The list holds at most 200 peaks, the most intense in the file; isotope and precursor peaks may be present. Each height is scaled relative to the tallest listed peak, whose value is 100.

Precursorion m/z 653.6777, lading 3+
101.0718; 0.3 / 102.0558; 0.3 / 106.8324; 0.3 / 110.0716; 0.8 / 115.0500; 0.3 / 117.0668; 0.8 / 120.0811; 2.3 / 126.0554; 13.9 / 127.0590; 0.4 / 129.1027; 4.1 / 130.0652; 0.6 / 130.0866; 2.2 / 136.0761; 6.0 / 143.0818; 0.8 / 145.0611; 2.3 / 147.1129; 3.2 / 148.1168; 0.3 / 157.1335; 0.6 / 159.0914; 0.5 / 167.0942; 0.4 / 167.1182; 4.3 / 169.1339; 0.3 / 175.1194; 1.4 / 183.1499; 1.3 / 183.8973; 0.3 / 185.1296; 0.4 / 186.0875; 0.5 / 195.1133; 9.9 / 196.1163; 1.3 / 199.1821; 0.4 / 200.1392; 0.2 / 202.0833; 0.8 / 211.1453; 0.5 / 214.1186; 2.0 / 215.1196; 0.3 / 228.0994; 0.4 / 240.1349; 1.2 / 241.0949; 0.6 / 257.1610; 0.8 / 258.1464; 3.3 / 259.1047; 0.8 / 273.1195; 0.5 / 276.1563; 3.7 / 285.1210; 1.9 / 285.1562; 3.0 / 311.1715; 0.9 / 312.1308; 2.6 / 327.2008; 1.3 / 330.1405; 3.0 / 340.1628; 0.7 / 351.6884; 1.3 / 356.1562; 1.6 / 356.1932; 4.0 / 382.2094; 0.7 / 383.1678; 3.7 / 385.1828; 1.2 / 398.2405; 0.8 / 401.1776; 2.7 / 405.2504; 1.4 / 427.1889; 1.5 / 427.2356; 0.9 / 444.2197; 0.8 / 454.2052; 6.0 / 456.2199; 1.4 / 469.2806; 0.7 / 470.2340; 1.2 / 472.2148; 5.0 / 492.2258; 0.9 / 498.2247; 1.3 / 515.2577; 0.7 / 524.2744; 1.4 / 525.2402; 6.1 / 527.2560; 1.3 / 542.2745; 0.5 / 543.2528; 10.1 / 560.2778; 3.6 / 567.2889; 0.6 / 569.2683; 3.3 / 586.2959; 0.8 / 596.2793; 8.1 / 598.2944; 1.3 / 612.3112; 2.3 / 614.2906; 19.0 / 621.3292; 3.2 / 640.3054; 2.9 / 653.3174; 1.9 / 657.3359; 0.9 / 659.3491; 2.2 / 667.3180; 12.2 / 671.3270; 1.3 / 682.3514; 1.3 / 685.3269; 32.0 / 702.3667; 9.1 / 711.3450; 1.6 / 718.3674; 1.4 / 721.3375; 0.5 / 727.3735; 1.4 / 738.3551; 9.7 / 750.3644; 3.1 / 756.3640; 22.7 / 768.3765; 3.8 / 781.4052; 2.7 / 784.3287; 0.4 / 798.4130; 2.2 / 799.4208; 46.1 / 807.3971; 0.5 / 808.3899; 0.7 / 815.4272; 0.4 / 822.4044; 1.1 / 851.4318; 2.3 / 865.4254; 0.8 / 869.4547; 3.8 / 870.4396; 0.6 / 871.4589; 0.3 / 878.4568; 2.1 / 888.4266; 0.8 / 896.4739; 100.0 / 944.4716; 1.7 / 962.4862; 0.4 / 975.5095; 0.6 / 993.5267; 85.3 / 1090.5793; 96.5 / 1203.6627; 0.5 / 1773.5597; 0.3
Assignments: 102.06 -> E immonium | 115.05 -> internal GG | 117.07 -> a2 | 129.10 -> y1-H2O | 130.09 -> y1-NH3 | 143.08 -> internal AA | 145.06 -> b2 | 147.11 -> y1 | 148.12 -> y1 iso1 | 157.13 -> internal AL-CO | 167.12 -> internal PP-CO | 183.15 -> internal LP-CO | 185.13 -> internal AL | 186.09 -> internal GGA | 195.11 -> internal PP | 196.12 -> internal PP iso1 | 202.08 -> b3 | 211.15 -> internal LP | 214.12 -> internal AAA | 215.12 -> internal AAA iso1 | 241.09 -> b4-H2O | 258.15 -> y2-H2O | 259.10 -> b4 | 276.16 -> y2 | 285.16 -> internal AAAA | 312.13 -> b5-H2O | 327.20 -> internal AAAL | 330.14 -> b5 | 351.69 -> y6^2 | 383.17 -> b6-H2O | 401.18 -> b6 | 405.25 -> internal LPPP | 444.22 -> a7 | 454.21 -> b7-H2O | 472.21 -> b7 | 492.23 -> y4 | 515.26 -> a8 | 524.27 -> internal PPISE | 525.24 -> b8-H2O | 543.25 -> b8 | 586.30 -> a9 | 596.28 -> b9-H2O | 614.29 -> b9 | 621.33 -> internal PPPISE | 653.32 -> internal PPISEE | 657.34 -> a10 | 667.32 -> b10-H2O | 685.33 -> b10 | 702.37 -> y6 | 738.36 -> b11-H2O | 756.36 -> b11 | 781.41 -> y7-H2O | 799.42 -> y7 | 851.43 -> b12-H2O | 869.45 -> b12 | 878.46 -> y8-H2O | 896.47 -> y8 | 975.51 -> y9-H2O | 993.53 -> y9 | 1090.58 -> y10 | 1203.66 -> y11
Matches: {"SGGGAAAAAAALPPPPPISEEK": "confident, 99%"}
PTMs: none | Calculated mass: 1958.0109 Da | Precursor error: +0.2 ppm | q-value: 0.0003 | Species: Trypanosoma brucei | Precursor neutral mass: 1958.011 Da | Order taken from the database: S1-G2, P17-I18, S19-E20

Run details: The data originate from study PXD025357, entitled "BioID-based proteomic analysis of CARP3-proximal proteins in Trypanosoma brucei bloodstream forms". The sample is from Trypanosoma brucei. Sample details: material: cells; time: bloodstream form. Digested with trypsin. MS used: Q Exactive. The software merged each recognised isotope cluster into one peak at charge 1.